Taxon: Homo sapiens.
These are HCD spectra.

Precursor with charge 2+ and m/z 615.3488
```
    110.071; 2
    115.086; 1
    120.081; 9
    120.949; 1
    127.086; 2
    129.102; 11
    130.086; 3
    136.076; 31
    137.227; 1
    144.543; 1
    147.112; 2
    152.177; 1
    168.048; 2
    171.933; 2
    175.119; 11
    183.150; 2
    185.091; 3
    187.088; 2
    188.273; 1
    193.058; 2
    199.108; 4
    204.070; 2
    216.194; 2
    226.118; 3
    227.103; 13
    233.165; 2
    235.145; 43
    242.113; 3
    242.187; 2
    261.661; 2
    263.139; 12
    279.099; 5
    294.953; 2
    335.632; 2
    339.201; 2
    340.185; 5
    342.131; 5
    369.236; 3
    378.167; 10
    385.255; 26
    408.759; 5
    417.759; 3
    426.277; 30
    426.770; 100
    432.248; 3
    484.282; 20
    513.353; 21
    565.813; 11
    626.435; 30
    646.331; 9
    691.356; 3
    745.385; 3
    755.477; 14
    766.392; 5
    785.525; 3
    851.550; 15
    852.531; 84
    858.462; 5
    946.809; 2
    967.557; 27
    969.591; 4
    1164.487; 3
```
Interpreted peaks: 136.076 [imm Y] | 175.119 [y1] | 199.108 [int. PQ(+0.98)-CO] | 227.103 [int. PQ(+0.98)] | 235.145 [a2] | 242.187 [int. LK] | 263.139 [b2] | 279.099 [int. YD] | 340.185 [int. PQ(+0.98)L] | 342.131 [int. DPQ(+0.98)] | 378.167 [b3] | 385.255 [y3] | 426.770 [y7^2] | 484.282 [y8^2] | 513.353 [y4] | 565.813 [y9^2] | 626.435 [y5] | 755.477 [y6] | 852.531 [y7] | 967.557 [y8]
Suggested sequence: VYDPQ(+0.98)LKPLR 99%
Modified residues: deamidation on Q5
Mass error: +1.2 ppm
Cleavages seen: 8 of 9
Source protein: Carbonic anhydrase 5A, mitochondrial (CA5A, P35218)
Location: 75-84
Measured neutral mass: 1228.683 Da
Residues whose order the peaks leave open: P8-L9